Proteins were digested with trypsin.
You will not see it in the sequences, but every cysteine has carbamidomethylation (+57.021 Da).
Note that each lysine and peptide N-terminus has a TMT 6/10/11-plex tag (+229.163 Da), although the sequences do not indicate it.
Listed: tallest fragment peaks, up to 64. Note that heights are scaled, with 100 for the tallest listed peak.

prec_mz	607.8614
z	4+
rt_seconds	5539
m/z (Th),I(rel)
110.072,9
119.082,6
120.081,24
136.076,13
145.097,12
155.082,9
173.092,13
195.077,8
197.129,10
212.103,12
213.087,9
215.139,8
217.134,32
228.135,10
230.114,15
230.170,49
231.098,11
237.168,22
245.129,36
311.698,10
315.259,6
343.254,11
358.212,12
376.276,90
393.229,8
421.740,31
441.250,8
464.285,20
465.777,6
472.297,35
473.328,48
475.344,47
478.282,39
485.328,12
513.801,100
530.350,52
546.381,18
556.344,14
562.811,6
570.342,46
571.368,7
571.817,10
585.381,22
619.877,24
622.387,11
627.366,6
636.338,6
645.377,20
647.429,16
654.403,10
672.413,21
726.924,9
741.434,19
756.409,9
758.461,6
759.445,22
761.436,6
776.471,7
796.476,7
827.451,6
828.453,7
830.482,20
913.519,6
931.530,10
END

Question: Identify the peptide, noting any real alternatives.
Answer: AIAHYGLAIVVDSLETAVK
P(correct): 99%

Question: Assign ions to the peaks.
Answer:
Imm-H	110.07
Imm-Y	136.08
int TA-CO	145.10
int TA-H2O	155.08
int TA	173.09
int ET-H2O	213.09
cleaved tag	230.17
int ET	231.10
b(4)++	311.70
y(1)	376.28
b(5)++	393.23
b(6)++	421.74
y(2)	475.34
b(7)++	478.28
b(3)	485.33
b(8)++	513.80
y(3)	546.38
b(9)++	570.34
b(10)++	619.88
b(4)	622.39
y(10)++	645.38
y(4)	647.43
b(12)++	726.92
y(5)-H2O	758.46
y(5)-NH3	759.45
b(13)-H2O++	761.44
y(5)	776.47
Probably co-isolated: IELSSATQTEINLPFITATQDGPK [z=5] - b(2) 472.30, y(2) 473.33, y(3) 530.35, b(3) 585.38, b(4) 672.41, b(6) 830.48, b(7) 931.53